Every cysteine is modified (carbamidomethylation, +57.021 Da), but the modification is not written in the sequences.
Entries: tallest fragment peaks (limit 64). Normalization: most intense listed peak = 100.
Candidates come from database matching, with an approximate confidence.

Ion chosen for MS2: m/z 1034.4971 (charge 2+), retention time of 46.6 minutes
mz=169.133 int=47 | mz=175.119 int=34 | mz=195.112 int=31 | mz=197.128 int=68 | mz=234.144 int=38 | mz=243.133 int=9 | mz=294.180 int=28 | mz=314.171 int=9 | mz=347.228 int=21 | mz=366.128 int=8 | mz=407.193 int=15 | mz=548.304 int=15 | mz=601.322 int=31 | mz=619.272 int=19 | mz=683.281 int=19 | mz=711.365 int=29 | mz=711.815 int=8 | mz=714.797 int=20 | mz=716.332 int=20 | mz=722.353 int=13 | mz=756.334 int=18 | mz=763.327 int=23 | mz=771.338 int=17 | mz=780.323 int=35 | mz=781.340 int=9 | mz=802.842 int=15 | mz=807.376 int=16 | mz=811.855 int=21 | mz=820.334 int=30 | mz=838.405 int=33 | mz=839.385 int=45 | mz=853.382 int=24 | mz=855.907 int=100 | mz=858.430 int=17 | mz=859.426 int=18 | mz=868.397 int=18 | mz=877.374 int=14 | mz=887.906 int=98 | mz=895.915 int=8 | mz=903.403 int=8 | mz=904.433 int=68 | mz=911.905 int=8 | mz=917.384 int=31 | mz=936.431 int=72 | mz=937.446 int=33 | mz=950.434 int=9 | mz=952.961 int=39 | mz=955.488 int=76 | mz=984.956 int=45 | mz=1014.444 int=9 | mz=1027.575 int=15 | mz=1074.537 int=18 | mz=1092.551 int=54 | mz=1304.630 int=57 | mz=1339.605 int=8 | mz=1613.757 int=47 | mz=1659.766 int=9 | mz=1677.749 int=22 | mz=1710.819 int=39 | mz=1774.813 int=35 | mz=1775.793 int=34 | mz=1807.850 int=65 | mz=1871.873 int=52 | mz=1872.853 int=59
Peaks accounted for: {"y2 +SK": 234.144, "y3 +I": 347.228, "y5 +SN": 548.304, "y6 +Y": 711.365, "y7 +F": 858.430, "y8 +P": 955.488, "y9 +H": 1092.551, "y11 +PD": 1304.630, "y14 +PM[Oxidation]E": 1677.749, "y14^2": 839.385, "y15 +P": 1774.813, "y15^2": 887.906, "y16 +P": 1871.873, "y16^2": 936.431, "y17^2 +P": 984.956, "b2 +VP": 197.128, "b3 +P": 294.180, "y9-H2O": 1074.537, "y14-CH4SO": 1613.757, "y14-H2O": 1659.766, "y15-CH4SO": 1710.819, "y15-CH4SO^2": 855.907, "y16-CH4SO^2": 904.433, "y17-CH4SO^2": 952.961, "b12-H2O": 1339.605, "a2": 169.133, "PP internal": 195.112, "PFYSNI internal": 722.353, "y7 13C": 859.426}
Possible peptides:
#1 VPPPPM[Oxidation]EPDHPFYSNISK 95%
Modifications: oxidation on M6
Formula: C95H138N22O28S
Precursor mass error: +1.2 ppm
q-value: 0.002
Precursor neutral mass: 2066.980 Da
Stretches of unproven order: P5-E7, P8-D9, S14-N15, S17-K18

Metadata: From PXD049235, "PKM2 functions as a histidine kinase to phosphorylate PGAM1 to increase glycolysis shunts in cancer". Species sampled: Homo sapiens. Recorded for this sample: strain: A549; material: cells; extract: PGAM1 immunoprecipitate, in-gel digest. The protease used was trypsin. Instrument = Q Exactive HF; fragmentation = HCD.